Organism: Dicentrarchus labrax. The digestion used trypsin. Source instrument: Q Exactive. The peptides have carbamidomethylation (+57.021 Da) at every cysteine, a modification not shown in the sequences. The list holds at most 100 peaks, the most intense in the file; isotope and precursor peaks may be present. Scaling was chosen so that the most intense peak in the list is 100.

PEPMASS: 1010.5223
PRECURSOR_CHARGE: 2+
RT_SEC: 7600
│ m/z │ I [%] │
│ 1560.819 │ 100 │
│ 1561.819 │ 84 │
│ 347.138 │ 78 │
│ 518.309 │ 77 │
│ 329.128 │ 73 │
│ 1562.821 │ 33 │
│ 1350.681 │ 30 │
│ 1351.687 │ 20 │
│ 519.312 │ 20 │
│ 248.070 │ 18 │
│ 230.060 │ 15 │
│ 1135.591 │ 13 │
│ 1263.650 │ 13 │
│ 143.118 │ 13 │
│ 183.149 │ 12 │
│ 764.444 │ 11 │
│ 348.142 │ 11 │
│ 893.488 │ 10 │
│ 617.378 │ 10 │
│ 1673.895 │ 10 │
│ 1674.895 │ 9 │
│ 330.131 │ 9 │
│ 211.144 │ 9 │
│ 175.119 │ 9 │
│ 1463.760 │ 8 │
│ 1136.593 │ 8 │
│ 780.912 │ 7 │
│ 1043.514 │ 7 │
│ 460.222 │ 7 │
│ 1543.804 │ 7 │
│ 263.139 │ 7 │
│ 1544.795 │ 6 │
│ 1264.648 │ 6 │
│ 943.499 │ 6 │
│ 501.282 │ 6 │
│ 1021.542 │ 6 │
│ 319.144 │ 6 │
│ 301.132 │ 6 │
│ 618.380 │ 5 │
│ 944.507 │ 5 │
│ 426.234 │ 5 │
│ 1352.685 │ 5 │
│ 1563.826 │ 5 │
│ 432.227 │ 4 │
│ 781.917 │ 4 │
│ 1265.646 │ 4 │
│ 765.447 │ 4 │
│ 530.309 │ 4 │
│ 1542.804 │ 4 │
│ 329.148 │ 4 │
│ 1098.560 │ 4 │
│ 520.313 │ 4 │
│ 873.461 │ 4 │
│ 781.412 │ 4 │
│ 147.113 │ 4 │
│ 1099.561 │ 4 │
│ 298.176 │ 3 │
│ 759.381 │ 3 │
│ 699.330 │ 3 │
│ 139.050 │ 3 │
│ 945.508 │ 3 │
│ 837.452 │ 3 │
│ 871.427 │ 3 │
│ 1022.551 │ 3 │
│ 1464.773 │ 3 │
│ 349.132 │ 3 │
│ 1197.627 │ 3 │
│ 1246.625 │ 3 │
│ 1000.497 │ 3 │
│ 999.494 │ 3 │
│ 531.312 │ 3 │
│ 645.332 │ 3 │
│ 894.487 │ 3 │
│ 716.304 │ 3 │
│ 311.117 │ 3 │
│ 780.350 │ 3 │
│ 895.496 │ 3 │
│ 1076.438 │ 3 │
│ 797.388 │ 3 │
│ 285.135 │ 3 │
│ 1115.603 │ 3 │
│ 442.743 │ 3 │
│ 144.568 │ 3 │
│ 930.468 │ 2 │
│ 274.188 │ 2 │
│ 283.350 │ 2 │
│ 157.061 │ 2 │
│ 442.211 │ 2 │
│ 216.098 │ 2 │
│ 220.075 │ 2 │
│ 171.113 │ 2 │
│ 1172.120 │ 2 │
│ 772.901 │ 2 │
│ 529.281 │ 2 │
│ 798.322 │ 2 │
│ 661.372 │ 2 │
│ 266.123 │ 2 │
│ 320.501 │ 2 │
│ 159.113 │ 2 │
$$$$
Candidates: {"CSVLPLSQNQEFVPFVR": "99%"}
PTMs: only the fixed ones; Error: +2.6 ppm; Bond coverage: 14 of 16; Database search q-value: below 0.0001; Measured neutral mass: 2019.030 Da; Order not shown by the fragments: C1-S2, P14-F15
Peaks accounted for: y1 175.119, internal LP-28 183.149, internal LP 211.144, internal SQ 216.098, a2 220.075, b2-18 230.060, b2 248.070, y2 274.188, internal PLS 298.176, a3 319.144, b3-18 329.128, b3-18+i 330.131, b3 347.138, b3+i 348.142, internal PLSQ 426.234, a4 432.227, b4-18 442.211, b4 460.222, y4-17 501.282, y4 518.309, y4+i 519.312, y4+2i 520.313, y5 617.378, y5+i 618.380, y6 764.444, y6+i 765.447, y13^2 780.912, y13^2+i 781.412, y13^2+2i 781.917, y14^2 837.452, y7 893.488, y7+i 894.487, y7+2i 895.496, b9 999.494, b9+i 1000.497, y8 1021.542, y8+i 1022.551, y9 1135.591, y9+i 1136.593, y10-17 1246.625, y10 1263.650, y10+i 1264.648, y10+2i 1265.646, y11 1350.681, y11+i 1351.687, y11+2i 1352.685, y12 1463.760, y12+i 1464.773, y13-18 1542.804, y13-17 1543.804, y13-17+i 1544.795, y13 1560.819, y13+i 1561.819, y13+2i 1562.821, y13+3i 1563.826, y14 1673.895, y14+i 1674.895